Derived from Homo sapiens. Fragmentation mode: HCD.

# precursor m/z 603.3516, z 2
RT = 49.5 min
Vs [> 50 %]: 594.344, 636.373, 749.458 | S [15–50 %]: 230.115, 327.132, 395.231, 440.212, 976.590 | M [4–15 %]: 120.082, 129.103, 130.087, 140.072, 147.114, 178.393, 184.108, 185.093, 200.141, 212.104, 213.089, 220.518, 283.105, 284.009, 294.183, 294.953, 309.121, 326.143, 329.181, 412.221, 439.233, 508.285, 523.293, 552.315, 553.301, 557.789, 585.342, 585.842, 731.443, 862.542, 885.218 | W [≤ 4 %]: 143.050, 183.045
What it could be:
- QTNLILQTFK (prob. 99%)
Modifications: none | Calculated mass: 1204.6816 Da | Bonds covered: 8 of 9 | Protein: Programmed cell death protein 10 (PDCD10, Q9BUL8) | Position in protein: 200-209
Fragment matches: immonium F 120.082; y1-H2O 129.103; y1-NH3 130.087; y1 147.114; b2-H2O 212.104; b2-NH3 213.089; b2 230.115; y2 294.183; b3-H2O 326.143; b3-NH3 327.132; TNL internal 329.181; y3 395.231; b4-H2O 439.233; b4-NH3 440.212; y4 523.293; b5-H2O 552.315; b5-NH3 553.301; prec-H2O²⁺ 594.344; y5 636.373; y6-H2O 731.443; y6 749.458; y7 862.542; y8 976.590